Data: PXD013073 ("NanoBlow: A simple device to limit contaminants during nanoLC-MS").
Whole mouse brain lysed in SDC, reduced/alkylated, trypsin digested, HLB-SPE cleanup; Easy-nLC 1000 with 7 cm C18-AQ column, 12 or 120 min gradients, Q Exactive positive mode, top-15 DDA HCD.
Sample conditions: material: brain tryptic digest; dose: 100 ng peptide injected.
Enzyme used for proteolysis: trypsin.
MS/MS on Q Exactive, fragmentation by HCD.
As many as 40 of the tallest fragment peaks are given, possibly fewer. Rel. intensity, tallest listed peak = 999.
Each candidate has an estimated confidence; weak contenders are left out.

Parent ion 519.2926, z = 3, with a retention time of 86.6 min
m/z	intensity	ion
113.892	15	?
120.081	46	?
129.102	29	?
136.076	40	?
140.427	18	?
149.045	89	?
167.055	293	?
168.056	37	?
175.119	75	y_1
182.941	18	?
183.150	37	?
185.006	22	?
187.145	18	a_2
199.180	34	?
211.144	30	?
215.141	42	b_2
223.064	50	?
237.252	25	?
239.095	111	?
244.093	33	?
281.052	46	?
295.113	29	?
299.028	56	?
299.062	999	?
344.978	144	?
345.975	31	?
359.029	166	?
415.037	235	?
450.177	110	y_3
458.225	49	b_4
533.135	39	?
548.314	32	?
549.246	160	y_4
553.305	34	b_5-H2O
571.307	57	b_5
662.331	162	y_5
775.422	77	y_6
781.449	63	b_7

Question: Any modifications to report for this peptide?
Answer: Yes, report carbamidomethylation on C11.

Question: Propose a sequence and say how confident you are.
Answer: {"LTDQLPLIIVC(+57.02)DR": "very high"}

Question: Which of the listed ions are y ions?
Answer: y1, y3, y4, y5 and y6.

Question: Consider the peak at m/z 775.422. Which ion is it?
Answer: m/z 775.422 = y_6; the last 6 residues (IIVCDR), charge 1+.